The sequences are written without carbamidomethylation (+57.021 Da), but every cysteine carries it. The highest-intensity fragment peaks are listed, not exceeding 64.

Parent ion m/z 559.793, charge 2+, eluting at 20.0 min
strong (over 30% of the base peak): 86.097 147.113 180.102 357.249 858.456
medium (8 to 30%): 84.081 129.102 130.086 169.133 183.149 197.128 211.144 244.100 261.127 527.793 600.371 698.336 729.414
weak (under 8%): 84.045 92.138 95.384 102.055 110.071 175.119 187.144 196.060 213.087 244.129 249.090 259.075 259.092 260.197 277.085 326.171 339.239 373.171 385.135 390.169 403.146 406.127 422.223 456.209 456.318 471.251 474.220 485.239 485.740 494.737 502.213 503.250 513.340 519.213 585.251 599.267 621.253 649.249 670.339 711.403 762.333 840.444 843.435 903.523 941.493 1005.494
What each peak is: 147.113: y1 | 260.197: y2 | 357.249: y3 | 456.318: y4 | 513.340: y5 | 600.371: y6 | 729.414: y7 | 858.456: y8 | 1005.494: y9 | 503.250: y9++ | 261.127: b2 | 390.169: b3 | 519.213: b4 | 762.333: b7 | 129.102: y1-H2O | 130.086: y1-NH3 | 339.239: y3-H2O | 711.403: y7-H2O | 840.444: y8-H2O | 941.493: y9-CH4SO | 471.251: y9-CH4SO++ | 494.737: y9-NH3++ | 197.128: b2-CH4SO | 326.171: b3-CH4SO | 599.267: b6-CH4SO | 698.336: b7-CH4SO | 527.793: parent-CH4SO++ | 183.149: internal-PI-CO | 211.144: internal-PI | 244.129: internal-SGV | 249.090: internal-M[+15.9949]E-CO | 259.075: internal-M[+15.9949]E-H2O | 259.092: internal-EE | 277.085: internal-M[+15.9949]E | 373.171: internal-ESGV | 403.146: internal-EESG | 406.127: internal-M[+15.9949]EE | 84.045: E-H2O immonium | 84.081: K-NH3 immonium | 86.097: L/I immonium | 102.055: E immonium
Proposed peptide: LM[+15.9949]EESGVPIK
Estimated confidence: firm
Mods: oxidation on M2 | Monoisotopic mass: 1117.5689 Da | Backbone bonds with an ion: 9 of 9 | Protein's organism: Acetivibrio thermocellus | Neutral mass: 1117.571 Da | Order not shown by the fragments: none

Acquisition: Sample conditions: organism: SEM1b microbial consortium (Ruminiclostridium thermocellum, Coprothermobacter proteolyticus, Methanothermobacter thermautotrophicus and others); material: cells from culture; medium: spruce cellulose medium; time: 23 h. Proteolysis: trypsin. Peptides were fragmented with HCD and the spectra were recorded on Q Exactive.